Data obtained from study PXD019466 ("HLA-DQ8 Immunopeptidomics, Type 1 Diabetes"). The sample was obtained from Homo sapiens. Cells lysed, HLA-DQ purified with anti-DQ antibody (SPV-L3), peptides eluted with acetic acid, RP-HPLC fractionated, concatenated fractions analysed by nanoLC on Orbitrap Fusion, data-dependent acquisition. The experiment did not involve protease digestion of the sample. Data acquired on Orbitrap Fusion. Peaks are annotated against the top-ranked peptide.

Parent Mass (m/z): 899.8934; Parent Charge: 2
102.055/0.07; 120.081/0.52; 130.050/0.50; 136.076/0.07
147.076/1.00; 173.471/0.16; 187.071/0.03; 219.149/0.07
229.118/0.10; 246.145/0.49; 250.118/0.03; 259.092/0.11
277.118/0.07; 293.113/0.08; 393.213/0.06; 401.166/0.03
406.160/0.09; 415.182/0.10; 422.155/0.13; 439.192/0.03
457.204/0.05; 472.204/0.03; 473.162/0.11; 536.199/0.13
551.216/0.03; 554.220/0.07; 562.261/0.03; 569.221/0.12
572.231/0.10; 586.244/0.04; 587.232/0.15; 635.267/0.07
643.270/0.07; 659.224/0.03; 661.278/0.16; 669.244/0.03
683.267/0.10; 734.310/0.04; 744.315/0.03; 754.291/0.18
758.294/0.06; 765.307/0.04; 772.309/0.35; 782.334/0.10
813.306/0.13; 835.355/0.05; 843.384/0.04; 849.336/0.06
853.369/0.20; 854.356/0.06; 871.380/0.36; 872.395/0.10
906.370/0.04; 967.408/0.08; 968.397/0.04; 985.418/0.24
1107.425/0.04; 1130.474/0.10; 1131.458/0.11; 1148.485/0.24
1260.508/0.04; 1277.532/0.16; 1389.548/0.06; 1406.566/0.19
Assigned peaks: 102.055 E immonium, 120.081 F immonium, 130.050 y1-NH3, 136.076 Y immonium, 147.076 y1, 187.071 b2, 229.118 y2-NH3, 246.145 y2, 259.092 int(EE), 277.118 int(EF), 293.113 int(YE), 393.213 y3, 401.166 int(DIDG), 406.160 int(EEF), 415.182 b4, 422.155 int(YEE), 472.204 b5, 536.199 int(NYEE), 569.221 b6-H2O, 587.232 b6, 744.315 a8, 754.291 b8-H2O, 772.309 b8, 843.384 a9, 853.369 b9-H2O, 854.356 b9-NH3, 871.380 b9, 967.408 b10-H2O, 968.397 b10-NH3, 985.418 b10, 1130.474 b11-H2O, 1131.458 b11-NH3, 1148.485 b11, 1260.508 b12-NH3, 1277.532 b12, 1389.548 b13-NH3, 1406.566 b13
Possible peptides:
* ADIDGDGQVNYEEFVQ	0.99
Calculated mass: 1797.7693 Da | Error: +1.6 ppm | Matched intensity: 77% | Cleavages seen: 12 of 15 | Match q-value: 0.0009 | Organism: Homo sapiens | Observed mass: 1797.772 Da | Residues the ladder does not order: A1-D2, I3-D4, G7-Q8